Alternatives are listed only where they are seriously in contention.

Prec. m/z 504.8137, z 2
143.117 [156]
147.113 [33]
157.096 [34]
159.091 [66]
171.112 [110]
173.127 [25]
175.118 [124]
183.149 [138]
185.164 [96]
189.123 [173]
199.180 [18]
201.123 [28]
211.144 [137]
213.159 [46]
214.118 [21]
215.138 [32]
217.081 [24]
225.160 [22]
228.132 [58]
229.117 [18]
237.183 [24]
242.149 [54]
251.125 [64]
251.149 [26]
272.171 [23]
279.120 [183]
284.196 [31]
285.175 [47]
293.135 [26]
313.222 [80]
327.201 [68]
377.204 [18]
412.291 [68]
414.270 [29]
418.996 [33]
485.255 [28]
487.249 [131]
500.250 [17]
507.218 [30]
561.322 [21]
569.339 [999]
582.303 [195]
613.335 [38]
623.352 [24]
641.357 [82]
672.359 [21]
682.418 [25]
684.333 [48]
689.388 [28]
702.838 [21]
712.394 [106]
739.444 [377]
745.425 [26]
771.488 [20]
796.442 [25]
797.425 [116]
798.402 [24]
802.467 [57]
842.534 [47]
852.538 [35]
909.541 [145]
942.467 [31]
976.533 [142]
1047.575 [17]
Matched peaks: 175.118 [y1 +R] | 272.171 [y2 +P] | 569.339 [y5 +PLS] | 285.175 [y5++] | 682.418 [y6 +L] | 739.444 [y7 +G] | 909.541 [y9 +GL] | 157.096 [b2 +VG] | 327.201 [b4 +LG] | 228.132 [int GLG] | 284.196 [int LGL]
Proposed peptide: VGLGLPLSPR
Match probability: 99%
Modifications: none; Calculated monoisotopic mass: 1007.6128 Da; Explained intensity: 39%; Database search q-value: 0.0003; From protein: Parathyroid hormone/parathyroid hormone-related peptide receptor (PTH1R, Q03431); Residues: 512-521; Species: Homo sapiens; Order taken from the database: P6-S8

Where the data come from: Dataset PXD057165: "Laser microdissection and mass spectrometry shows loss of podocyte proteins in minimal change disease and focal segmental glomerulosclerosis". The biological source of the sample is Homo sapiens. FFPE kidney sections on PEN slides, deparaffinized; glomeruli laser-microdissected; proteins extracted by heating at 98°C in Tris/zwittergent, reduced with TCEP, alkylated with iodoacetamide, digested with trypsin/LysC; label-free LC-MS/MS on Q Exactive. Sample details: material: kidney glomeruli (laser-microdissected, FFPE biopsy); clinical group: membranous nephropathy. The digestion used trypsin. Instrument for these spectra: Q Exactive.